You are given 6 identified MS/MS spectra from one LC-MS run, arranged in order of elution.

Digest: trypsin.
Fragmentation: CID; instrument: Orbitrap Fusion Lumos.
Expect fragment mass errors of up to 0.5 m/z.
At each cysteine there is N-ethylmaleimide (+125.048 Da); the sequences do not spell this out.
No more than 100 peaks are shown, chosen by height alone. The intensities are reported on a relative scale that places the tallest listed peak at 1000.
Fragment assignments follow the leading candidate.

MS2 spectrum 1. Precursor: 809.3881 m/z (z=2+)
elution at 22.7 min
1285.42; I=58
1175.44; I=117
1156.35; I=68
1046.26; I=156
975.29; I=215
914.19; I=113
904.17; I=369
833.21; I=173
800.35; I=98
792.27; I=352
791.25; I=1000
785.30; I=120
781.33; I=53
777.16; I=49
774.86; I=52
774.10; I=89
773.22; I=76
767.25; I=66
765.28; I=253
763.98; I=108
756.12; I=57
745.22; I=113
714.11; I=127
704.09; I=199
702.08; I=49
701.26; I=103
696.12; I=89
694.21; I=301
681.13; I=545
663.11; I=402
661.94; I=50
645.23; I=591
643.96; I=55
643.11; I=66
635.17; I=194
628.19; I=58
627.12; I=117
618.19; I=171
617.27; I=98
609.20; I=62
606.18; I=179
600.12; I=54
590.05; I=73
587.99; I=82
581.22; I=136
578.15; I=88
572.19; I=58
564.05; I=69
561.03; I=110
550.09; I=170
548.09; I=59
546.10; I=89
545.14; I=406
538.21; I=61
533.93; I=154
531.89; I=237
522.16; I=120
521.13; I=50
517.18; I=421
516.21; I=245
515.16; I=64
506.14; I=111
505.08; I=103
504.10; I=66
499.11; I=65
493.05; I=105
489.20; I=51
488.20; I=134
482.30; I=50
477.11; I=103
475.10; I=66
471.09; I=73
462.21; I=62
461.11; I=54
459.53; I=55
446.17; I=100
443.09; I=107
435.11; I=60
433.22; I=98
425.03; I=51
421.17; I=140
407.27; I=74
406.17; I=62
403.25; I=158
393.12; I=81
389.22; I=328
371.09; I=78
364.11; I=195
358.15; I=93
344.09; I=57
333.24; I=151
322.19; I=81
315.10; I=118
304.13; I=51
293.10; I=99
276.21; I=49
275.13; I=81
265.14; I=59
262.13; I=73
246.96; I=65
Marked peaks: 262.13 is y2 +SR | 333.24 is y3 +A | 462.21 is y4 +E | 590.05 is y5 +Q | 704.09 is y6 +N | 833.21 is y7 +E | 904.17 is y8 +A | 975.29 is y9 +A | 488.20 is y9++ | 1046.26 is y10 +A | 1175.44 is y11 +E | 694.21 is y13++ +LV | 344.09 is b3 +TEL | 443.09 is b4 +V | 643.11 is b6 +EA | 714.11 is b7 +A | 785.30 is b8 +A | 914.19 is b9 +E | 1156.35 is b11 +NQ | 1285.42 is b12 +E | 315.10 is y3-H2O | 425.03 is b4-H2O | 696.12 is b7-H2O | 767.25 is b8-H2O | 800.35 is parent-H2O++
Match: TELVEAAAENQEASR
P(correct): 0.99
Runners-up: none
Calculated monoisotopic mass: 1616.7642 Da
Explained intensity: 23%

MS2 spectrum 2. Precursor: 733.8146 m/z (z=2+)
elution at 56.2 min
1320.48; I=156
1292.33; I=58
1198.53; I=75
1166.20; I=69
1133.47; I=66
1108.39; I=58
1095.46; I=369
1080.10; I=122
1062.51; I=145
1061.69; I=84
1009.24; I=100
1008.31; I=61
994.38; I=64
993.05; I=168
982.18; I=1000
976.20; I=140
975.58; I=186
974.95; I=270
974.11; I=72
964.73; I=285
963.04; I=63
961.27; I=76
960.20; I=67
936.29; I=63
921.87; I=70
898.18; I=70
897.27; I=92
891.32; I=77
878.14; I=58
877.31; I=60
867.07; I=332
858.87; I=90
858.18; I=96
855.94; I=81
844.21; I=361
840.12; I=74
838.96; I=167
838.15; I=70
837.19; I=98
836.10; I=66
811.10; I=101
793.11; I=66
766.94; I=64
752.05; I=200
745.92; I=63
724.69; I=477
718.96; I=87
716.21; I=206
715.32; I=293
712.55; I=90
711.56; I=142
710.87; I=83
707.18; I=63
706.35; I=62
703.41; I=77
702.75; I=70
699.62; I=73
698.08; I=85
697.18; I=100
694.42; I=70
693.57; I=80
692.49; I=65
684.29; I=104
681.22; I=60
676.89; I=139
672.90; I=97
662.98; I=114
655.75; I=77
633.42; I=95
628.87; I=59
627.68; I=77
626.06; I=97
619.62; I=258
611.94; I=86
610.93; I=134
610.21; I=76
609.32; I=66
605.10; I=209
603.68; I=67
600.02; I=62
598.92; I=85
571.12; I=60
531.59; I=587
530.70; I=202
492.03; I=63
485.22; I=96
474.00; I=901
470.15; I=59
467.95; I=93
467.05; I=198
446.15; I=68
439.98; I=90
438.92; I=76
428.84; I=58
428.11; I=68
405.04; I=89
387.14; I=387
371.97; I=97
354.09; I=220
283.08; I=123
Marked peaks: 387.14 is y3 +PDR | 474.00 is y4 +S | 605.10 is y5 +M | 752.05 is y6 +F | 867.07 is y7 +D | 982.18 is y8 +D | 1095.46 is y9 +I | 1166.20 is y10 +A | 371.97 is b4 | 485.22 is b5 +I | 993.05 is b9 | 1080.10 is b10 +S | 1292.33 is b12 +PD | 354.09 is b4-H2O | 467.05 is b5-H2O | 697.18 is b7-H2O | 844.21 is b8-H2O | 976.20 is b9-NH3 | 724.69 is parent-H2O++
Match: EGNAIDDFMSPDR
P(correct): 0.99
Runners-up: none
Calculated monoisotopic mass: 1465.6144 Da
Explained intensity: 40%

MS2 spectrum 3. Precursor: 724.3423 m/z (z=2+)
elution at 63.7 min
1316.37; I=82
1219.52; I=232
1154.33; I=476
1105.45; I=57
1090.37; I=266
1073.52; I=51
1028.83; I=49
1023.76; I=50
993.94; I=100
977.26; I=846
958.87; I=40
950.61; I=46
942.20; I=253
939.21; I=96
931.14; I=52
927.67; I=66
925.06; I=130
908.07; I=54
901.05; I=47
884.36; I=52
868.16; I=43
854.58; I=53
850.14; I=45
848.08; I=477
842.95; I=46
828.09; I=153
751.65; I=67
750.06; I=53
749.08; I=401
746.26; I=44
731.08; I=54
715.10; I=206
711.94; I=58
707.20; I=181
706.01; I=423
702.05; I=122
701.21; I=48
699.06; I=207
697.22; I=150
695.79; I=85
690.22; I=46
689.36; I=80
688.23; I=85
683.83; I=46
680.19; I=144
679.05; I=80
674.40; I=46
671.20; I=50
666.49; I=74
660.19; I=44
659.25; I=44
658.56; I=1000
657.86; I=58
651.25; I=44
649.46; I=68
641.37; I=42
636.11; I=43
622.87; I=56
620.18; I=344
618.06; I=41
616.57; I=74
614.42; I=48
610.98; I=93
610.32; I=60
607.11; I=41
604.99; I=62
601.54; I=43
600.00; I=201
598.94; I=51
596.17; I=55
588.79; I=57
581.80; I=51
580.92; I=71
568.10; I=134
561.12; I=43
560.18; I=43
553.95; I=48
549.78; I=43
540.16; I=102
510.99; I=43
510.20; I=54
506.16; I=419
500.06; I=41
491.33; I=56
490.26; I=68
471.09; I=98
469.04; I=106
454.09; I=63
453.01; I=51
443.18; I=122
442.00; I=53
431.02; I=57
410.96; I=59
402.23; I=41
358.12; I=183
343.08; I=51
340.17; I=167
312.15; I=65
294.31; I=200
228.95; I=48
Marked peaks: 506.16 is y4 | 620.18 is y5 +N | 749.08 is y6 +E | 848.08 is y7 +V | 977.26 is y8 +E | 1090.37 is y9 +I | 1219.52 is y10 +E | 1316.37 is y11 +P | 658.56 is y11++ | 228.95 is b2 +MP | 358.12 is b3 +E | 471.09 is b4 +I | 600.00 is b5 +E | 699.06 is b6 +V | 828.09 is b7 +E | 942.20 is b8 +N | 1154.33 is b10 +PD | 731.08 is y6-H2O | 453.01 is b4-H2O | 443.18 is a4 | 715.10 is parent-H2O++ | 750.06 is y6 isotope
Match: MPEIEVENPDFK
P(correct): 0.99
Runners-up: none
Calculated monoisotopic mass: 1446.6701 Da
Explained intensity: 52%

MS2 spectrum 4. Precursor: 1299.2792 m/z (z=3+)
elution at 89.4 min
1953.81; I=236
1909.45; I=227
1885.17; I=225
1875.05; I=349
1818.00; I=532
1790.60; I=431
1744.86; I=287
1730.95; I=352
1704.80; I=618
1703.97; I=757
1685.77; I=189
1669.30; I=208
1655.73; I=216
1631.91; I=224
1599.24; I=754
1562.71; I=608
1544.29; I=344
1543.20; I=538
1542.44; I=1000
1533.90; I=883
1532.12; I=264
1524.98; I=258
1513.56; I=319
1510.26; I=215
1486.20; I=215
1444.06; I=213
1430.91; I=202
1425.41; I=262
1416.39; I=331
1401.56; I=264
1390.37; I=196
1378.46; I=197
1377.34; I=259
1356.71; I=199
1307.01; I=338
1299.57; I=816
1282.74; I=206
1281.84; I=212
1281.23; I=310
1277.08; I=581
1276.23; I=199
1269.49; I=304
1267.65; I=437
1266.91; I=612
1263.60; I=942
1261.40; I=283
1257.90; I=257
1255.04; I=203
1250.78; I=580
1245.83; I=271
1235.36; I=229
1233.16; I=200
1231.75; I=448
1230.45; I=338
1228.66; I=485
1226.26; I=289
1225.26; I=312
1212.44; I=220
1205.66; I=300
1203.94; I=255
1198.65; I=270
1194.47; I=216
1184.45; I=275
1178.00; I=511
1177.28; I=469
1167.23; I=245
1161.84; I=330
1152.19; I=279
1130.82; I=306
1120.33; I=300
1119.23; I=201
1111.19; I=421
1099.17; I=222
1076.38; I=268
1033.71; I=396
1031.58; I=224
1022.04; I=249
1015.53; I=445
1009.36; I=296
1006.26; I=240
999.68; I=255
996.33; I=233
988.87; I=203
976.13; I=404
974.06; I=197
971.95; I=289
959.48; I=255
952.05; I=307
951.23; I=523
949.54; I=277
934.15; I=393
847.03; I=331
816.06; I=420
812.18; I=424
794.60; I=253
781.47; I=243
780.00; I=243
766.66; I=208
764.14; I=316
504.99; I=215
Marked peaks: 504.99 is y5 | 847.03 is y9 | 976.13 is y10 +E | 1120.33 is y12 +GS | 1177.28 is y13 +G | 1377.34 is y15 +AE | 1562.71 is y17 +GQ | 1790.60 is y18 +C | 1953.81 is y19 +Y | 1033.71 is y20++ +L | 1269.49 is y24++ | 1425.41 is y27++ +QPS | 1542.44 is y29++ +PH | 1599.24 is y30++ +L | 1655.73 is y31++ +L | 1703.97 is y32++ +P | 812.18 is b9 | 971.95 is b19++ | 1167.23 is b21++ +YC | 1524.98 is b29++ | 1875.05 is b37++ | 1378.46 is y15 isotope
Match: SGGASEPLLPHQPSLETQLYCGQAEGGSEGPSTSGTLK
P(correct): 0.90
Runners-up: none
Calculated monoisotopic mass: 3894.8218 Da
Explained intensity: 25%
Species: Mus musculus

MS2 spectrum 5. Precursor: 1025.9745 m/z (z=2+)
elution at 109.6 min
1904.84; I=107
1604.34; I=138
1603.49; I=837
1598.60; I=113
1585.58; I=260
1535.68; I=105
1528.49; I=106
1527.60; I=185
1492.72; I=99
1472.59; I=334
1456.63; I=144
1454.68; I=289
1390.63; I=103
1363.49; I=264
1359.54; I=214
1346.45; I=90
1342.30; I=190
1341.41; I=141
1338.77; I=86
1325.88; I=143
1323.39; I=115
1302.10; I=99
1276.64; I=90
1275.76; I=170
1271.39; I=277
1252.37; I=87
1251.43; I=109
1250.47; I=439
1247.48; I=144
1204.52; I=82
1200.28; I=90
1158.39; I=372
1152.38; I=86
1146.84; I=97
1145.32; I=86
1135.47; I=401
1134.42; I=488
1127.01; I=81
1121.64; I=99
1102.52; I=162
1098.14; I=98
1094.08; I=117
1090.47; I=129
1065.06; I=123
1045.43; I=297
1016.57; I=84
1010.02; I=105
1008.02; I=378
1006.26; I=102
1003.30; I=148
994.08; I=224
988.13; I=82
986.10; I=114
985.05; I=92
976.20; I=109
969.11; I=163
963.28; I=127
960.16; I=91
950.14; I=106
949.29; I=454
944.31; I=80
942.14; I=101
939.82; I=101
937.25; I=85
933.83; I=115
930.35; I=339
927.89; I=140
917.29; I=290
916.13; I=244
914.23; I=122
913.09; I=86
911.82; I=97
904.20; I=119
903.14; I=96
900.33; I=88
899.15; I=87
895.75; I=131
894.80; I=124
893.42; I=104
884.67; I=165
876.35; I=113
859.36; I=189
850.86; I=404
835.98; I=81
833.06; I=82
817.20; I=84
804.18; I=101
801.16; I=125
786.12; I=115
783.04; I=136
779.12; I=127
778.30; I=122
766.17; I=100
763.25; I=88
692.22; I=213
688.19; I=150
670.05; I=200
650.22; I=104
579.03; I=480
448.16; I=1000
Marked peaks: 448.16 is y4 | 579.03 is y5 +M | 692.22 is y6 +L | 949.29 is y9 +GSL | 1135.47 is y11 +GE | 1250.47 is y12 +D | 1363.49 is y13 +I | 1492.72 is y14 +E | 688.19 is b5 | 801.16 is b6 +I | 916.13 is b7 +D | 1359.54 is b12 | 1472.59 is b13 +L | 1603.49 is b14 +M | 670.05 is b5-H2O | 783.04 is b6-H2O | 899.15 is b7-NH3 | 1341.41 is b12-H2O | 1342.30 is b12-NH3 | 1585.58 is b14-H2O | 1904.84 is b17 or y17-NH3 | 950.14 is y9 isotope | 1251.43 is y12 isotope | 1604.34 is b14 isotope
Match: EWDQEIDGEGSLLMPGFK
P(correct): 0.99
Runners-up: none
Calculated monoisotopic mass: 2049.9354 Da
Explained intensity: 39%

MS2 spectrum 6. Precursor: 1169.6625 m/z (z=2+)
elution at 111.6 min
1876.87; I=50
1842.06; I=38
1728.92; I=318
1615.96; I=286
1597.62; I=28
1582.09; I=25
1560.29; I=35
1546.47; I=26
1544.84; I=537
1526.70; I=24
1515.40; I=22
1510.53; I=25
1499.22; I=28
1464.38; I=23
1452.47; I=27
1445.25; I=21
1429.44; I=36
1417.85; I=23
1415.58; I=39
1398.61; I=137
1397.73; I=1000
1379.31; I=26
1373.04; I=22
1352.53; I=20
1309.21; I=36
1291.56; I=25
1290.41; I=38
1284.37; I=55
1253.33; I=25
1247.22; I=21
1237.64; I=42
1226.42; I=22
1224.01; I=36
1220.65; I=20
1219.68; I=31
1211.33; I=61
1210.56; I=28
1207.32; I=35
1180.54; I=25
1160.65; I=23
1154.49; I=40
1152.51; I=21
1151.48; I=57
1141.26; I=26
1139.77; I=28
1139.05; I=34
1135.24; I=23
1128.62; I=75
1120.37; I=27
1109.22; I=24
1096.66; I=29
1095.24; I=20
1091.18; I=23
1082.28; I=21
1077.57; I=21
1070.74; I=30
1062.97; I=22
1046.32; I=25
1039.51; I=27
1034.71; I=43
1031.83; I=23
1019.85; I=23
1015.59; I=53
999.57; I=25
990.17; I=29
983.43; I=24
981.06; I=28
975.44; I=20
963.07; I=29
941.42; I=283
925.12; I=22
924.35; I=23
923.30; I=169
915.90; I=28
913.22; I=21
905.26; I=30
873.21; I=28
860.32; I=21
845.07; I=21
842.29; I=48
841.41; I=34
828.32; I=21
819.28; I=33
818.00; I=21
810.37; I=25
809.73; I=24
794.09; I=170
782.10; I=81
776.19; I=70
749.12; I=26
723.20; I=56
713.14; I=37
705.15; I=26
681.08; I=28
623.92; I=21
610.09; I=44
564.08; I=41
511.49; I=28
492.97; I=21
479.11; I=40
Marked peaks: 1015.59 is y9 | 1128.62 is y10 +I | 1397.73 is y13 +PAT | 1544.84 is y14 +F | 1615.96 is y15 +A | 1728.92 is y16 +L | 1842.06 is y17 +I | 941.42 is b10 | 1210.56 is b13 +PAT | 1526.70 is y14-H2O | 479.11 is b6-H2O | 923.30 is b10-H2O | 924.35 is b10-H2O isotope | 1398.61 is y13 isotope
Match: VGGPADILAFPATIEALTELLVK
P(correct): 0.99
Runners-up: none
Calculated monoisotopic mass: 2337.3195 Da
Explained intensity: 52%